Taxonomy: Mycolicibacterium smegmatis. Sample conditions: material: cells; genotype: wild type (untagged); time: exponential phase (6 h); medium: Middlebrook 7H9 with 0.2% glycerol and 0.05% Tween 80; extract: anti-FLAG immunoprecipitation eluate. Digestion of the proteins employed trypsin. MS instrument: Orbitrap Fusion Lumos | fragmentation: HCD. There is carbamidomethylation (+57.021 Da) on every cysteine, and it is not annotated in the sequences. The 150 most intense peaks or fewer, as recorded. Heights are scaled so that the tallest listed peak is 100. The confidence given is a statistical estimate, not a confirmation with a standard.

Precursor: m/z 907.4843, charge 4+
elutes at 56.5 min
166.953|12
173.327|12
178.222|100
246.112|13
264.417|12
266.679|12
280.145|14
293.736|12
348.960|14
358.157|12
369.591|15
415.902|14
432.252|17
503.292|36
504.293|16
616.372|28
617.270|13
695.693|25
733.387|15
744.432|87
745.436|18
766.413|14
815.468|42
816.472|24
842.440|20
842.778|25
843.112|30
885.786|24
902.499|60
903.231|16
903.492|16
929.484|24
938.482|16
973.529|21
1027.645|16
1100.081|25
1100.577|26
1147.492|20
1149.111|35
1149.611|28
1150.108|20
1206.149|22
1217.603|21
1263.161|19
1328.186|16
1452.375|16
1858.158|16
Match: VATGRDFDSLGQLKRPDEVLVLDEASAGALASGLR (probable)
Modified residues: none
Monoisotopic mass: 3625.9064 Da
Precursor error: +0.5 ppm
Share of listed intensity explained: 57%
Cleavages seen: 12 of 34
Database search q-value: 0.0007
Source protein: DNA topoisomerase 1 (topA, A0R5D9)
Marked peaks: 358.157 (internal LDE), 432.252 (y4), 503.292 (y5), 504.293 (y5 iso1), 616.372 (y6), 695.693 (b19^3), 733.387 (b20^3), 744.432 (y8), 745.436 (y8 iso1), 766.413 (b21^3), 815.468 (y9), 816.472 (y9 iso1), 842.440 (b23^3), 842.778 (b23^3 iso1), 843.112 (b23^3 iso2), 902.499 (y10), 903.231 (precursor-NH3^4), 973.529 (y11), 1149.111 (b21^2), 1149.611 (b21^2 iso1), 1150.108 (b21^2 iso2), 1217.603 (y13), 1263.161 (b23^2)